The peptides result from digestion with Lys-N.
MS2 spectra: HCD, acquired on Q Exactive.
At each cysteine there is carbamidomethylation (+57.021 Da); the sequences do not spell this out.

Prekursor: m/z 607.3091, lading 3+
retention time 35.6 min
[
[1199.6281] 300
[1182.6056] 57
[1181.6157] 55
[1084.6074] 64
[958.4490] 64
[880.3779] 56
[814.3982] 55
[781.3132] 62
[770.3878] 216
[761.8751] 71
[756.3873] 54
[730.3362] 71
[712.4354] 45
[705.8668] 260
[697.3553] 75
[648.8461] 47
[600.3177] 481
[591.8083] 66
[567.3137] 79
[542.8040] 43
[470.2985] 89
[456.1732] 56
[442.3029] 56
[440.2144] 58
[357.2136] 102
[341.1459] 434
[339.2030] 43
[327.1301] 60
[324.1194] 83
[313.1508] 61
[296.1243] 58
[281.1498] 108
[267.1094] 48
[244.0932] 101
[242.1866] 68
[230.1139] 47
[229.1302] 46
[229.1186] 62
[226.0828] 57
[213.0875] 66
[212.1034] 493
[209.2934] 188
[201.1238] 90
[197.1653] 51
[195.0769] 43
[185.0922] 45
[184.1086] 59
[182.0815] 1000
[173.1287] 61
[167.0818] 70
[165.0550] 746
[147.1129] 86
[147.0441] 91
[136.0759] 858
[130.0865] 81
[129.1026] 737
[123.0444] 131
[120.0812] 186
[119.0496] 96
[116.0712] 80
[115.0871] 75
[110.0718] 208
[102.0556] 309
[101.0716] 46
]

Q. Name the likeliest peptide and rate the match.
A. KLDINKDGSLDPNEVY (confidence 99%)

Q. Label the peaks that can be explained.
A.
102.0556	imm. E
136.0759	imm. Y
173.1287	int SL-CO
182.0815	y1
184.1086	int PN-CO
185.0922	int DP-CO
201.1238	int SL
212.1034	int PN
213.0875	int DP
226.0828	int NE-H2O
229.1186	int LD
242.1866	b2
244.0932	int NE
281.1498	y2
327.1301	int DPN
339.2030	b3-H2O
341.1459	int PNE
357.2136	b3
440.2144	int LDPN
442.3029	a4
456.1732	int DPNE
470.2985	b4
542.8040	b10^2
567.3137	b5-NH3
591.8083	b11-NH3^2
600.3177	b11^2
648.8461	b12^2
697.3553	b13-NH3^2
705.8668	b13^2
712.4354	b6
761.8751	b14-NH3^2
770.3878	b14^2
1084.6074	b10
1181.6157	b11-H2O
1182.6056	b11-NH3
1199.6281	b11